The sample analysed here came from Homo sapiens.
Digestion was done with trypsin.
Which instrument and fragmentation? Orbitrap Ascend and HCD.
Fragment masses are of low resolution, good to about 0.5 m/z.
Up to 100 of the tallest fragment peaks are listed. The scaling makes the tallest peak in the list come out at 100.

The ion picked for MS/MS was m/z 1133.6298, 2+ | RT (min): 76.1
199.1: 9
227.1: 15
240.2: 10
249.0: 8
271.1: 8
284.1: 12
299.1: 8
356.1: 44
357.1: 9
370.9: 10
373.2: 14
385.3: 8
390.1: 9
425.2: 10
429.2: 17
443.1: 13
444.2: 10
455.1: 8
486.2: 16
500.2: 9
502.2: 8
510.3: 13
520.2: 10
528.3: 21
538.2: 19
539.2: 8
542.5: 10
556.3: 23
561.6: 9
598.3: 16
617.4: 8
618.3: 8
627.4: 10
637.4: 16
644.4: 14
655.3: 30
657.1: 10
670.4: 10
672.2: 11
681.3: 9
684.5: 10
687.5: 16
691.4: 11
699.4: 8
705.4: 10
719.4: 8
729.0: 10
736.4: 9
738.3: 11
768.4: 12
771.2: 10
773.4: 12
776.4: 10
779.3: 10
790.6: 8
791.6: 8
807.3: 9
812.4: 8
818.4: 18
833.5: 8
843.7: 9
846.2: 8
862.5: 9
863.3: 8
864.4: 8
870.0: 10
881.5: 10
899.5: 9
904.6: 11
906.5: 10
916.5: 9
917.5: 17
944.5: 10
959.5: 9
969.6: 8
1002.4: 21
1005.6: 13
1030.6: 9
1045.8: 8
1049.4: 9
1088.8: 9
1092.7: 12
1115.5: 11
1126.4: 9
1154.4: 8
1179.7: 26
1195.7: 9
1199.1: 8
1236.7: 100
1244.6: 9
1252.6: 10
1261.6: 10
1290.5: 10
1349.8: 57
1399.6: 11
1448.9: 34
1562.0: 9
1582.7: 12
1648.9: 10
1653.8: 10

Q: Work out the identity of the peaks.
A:
ion	m/z
y3	373.2
y4	486.2
b5	618.3
y6-NH3	627.4
y6	644.4
b6	705.4
a7	790.6
y7	791.6
b7	818.4
b8-H2O	899.5
y8	904.6
b8	917.5
y9	1005.6
b9	1030.6
y10	1092.7
y11	1179.7
y12	1236.7
b12	1261.6
y13	1349.8
y14	1448.9
y15	1562.0
y16	1648.9

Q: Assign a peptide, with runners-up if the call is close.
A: VYPEESLVIGSSTLFSALLIK
Probability: 99%

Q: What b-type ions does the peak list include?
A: b5, b6, b7, b8, b9 and b12.

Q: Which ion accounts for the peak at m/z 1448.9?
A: The peak at m/z 1448.9 comes from y14, that is, the last 14 residues (VIGSSTLFSALLIK), charge 1+.